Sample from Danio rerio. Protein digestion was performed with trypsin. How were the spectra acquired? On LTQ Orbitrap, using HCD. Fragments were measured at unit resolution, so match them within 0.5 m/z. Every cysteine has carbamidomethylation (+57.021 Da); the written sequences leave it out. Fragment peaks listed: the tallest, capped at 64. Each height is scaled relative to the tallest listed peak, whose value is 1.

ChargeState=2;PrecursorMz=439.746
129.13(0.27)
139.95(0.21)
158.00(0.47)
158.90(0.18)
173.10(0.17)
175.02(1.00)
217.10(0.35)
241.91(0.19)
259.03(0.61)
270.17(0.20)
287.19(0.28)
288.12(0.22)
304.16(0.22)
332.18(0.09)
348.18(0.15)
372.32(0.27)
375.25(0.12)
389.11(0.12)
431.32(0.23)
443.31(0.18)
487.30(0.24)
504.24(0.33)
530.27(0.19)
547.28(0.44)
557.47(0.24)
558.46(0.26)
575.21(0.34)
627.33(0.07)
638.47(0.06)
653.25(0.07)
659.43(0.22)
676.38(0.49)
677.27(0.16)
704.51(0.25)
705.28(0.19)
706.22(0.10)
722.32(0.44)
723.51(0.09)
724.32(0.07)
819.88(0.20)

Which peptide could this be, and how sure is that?
RFLSAER, high, 95%

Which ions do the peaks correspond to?
129.13 is a1; 175.02 is y1; 287.19 is b2-NH3; 304.16 is b2 or y2; 375.25 is y3; 389.11 is a3; 487.30 is b4-NH3; 504.24 is b4; 575.21 is y5; 722.32 is y6; 723.51 is y6 iso1

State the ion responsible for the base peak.
What appears at m/z 175.02 is y1, namely the last residue (R), charge 1+.

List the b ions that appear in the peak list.
b4.

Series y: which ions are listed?
y1, y3, y5 and y6.

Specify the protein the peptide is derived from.
Collagen alpha-1(VI) chain (col6a1, A0AB32U3A8), residues 882 to 888.